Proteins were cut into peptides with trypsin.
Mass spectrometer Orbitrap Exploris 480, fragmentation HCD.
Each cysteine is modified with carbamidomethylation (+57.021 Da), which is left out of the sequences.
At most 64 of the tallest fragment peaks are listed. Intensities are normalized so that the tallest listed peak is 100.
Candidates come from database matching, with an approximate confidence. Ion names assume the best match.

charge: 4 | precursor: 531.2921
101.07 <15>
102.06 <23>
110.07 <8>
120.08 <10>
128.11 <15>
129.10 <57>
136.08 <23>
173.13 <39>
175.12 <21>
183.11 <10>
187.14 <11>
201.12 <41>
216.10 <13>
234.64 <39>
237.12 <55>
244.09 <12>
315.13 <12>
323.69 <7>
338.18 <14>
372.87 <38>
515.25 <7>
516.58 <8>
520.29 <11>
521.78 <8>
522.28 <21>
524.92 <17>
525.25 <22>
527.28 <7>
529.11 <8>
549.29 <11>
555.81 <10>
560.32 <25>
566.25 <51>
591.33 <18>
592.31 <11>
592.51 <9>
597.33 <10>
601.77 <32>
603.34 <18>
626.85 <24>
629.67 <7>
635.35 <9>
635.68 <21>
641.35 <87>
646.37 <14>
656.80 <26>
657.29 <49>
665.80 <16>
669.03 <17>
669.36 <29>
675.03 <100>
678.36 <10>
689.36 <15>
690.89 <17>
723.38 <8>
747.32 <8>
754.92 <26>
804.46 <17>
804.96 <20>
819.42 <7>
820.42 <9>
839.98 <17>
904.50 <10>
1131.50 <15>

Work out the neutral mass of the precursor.
2121.139 Da, the result of (m/z minus 1.00728) times 4.

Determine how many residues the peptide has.
The peptide has 20 residues.

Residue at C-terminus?
The residue is arginine (R).

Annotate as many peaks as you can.
175.12 -> y1 +R, 234.64 -> y3(2+) +HR, 520.29 -> y9(2+), 555.81 -> y10(2+) +A, 591.33 -> y11(2+) +A, 626.85 -> y12(2+) +A, 690.89 -> y13(2+) +K, 754.92 -> y14(2+) +Q, 804.46 -> y15(2+) +V, 839.98 -> y16(2+) +A, 560.32 -> y16(3+), 904.50 -> y17(2+) +E, 603.34 -> y17(3+), 641.35 -> y18(3+) +N, 675.03 -> y19(3+) +T, 201.12 -> b2 +VT, 515.25 -> b5 +NEA, 183.11 -> b2-18, 173.13 -> a2, 216.10 -> TN internal, 244.09 -> NE internal, 315.13 -> NEA internal, 101.07 -> Q immonium, 102.06 -> E immonium, 110.07 -> H immonium, 804.96 -> y15(2+)+i

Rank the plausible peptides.
VTNEAVQKAAAALKGSDHRR (99%)

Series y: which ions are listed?
y1, y3, y9, y10, y11, y12, y13, y14, y15, y16, y17, y18 and y19.

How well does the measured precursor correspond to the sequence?
From the calculated m/z, 531.2924, an error of -0.5 ppm follows.

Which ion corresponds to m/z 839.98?
Ion y16(2+) is the peak at m/z 839.98: the last 16 residues (AVQKAAAALKGSDHRR), charge 2+.